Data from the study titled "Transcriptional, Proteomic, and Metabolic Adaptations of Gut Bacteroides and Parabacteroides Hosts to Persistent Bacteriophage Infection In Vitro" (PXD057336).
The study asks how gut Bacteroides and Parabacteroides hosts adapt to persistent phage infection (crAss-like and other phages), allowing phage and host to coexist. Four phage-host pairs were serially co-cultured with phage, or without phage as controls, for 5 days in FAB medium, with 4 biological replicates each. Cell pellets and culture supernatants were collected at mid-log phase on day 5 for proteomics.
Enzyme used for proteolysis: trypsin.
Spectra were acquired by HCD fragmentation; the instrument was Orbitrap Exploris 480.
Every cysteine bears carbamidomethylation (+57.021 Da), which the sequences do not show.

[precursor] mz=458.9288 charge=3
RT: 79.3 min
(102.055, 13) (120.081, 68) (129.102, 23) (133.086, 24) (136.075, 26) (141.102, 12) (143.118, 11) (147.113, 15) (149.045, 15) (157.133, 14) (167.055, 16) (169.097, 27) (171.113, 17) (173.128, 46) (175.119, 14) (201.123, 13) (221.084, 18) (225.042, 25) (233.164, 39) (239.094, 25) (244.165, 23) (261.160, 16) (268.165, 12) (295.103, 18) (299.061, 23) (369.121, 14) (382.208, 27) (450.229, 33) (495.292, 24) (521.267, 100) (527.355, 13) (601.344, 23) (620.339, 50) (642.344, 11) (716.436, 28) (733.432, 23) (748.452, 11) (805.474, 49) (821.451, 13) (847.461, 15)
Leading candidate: IFPAVNIVASSTR
ID confidence: confident
PTMs: none | Calculated mass: 1373.7667 Da | Error: -1.5 ppm | Matched intensity: 40% | Cleavages seen: 6 of 12 | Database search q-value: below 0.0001 | From protein: Transcription termination factor Rho (rho, A0A412YG08) | Position in protein: 625-637 | Organism: Bacteroides intestinalis | Precursor neutral mass: 1373.765 Da
Peak assignments:
m/z 120.08: imm(F)
m/z 175.12: y(1)
m/z 233.16: a(2)
m/z 261.16: b(2)
m/z 268.17: PAV internal
m/z 382.21: PAVN internal
m/z 450.23: y(4)
m/z 495.29: PAVNI internal
m/z 521.27: y(5)
m/z 620.34: y(6)
m/z 847.46: y(8)